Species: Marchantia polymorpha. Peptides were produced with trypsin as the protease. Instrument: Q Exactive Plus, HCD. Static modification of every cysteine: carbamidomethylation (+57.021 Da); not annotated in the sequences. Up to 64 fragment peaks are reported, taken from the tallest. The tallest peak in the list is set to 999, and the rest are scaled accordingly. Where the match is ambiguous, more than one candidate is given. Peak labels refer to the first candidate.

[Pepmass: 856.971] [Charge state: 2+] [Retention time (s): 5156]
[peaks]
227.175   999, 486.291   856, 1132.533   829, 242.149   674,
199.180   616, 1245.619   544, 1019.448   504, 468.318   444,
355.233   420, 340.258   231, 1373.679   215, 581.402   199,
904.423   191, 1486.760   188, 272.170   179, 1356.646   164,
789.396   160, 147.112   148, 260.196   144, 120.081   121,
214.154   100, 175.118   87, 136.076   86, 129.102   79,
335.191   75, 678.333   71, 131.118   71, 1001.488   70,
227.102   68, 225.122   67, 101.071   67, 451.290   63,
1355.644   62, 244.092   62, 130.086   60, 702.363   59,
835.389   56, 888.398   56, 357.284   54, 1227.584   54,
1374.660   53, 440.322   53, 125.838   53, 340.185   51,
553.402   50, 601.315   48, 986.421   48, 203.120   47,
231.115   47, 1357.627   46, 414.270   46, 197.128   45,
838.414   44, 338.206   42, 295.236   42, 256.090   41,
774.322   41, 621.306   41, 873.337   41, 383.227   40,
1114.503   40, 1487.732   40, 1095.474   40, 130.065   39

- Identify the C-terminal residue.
  Lysine, i.e. K.

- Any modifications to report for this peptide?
  Modifications to report: none.

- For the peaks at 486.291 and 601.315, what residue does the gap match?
  The spacing of 115.024 matches aspartate (D), whose residue mass is 115.027.

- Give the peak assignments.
  147.11 [y1]; 260.20 [y2]; 486.29 [y4]; 601.32 [y5]; 702.36 [y6]; 789.40 [y7]; 904.42 [y8]; 1019.45 [y9]; 1132.53 [y10]; 1245.62 [y11]; 1373.68 [y12]; 1486.76 [y13]; 227.18 [b2]; 340.26 [b3]; 468.32 [b4]; 581.40 [b5]; 129.10 [y1-H2O]; 130.09 [y1-NH3]; 1356.65 [y12-NH3]; 678.33 [y12-H2O^2]; 451.29 [b4-NH3]; 199.18 [a2]; 440.32 [a4]; 553.40 [a5]; 214.15 [internal-IQ-CO]; 227.10 [internal-PE]; 242.15 [internal-IQ]; 340.19 [internal-PEI]; 355.23 [internal-IIQ]; 101.07 [imm Q]

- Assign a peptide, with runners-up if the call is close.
  IIIQILDDSTDPEIK - 99%

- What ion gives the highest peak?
  Peak m/z 227.175 -> b2: the first 2 residues (II), charge 1+.

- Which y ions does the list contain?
  y1, y2, y4, y5, y6, y7, y8, y9, y10, y11, y12 and y13.

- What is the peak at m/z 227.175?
  For m/z 227.175, the assignment is b2: the first 2 residues (II), charge 1+.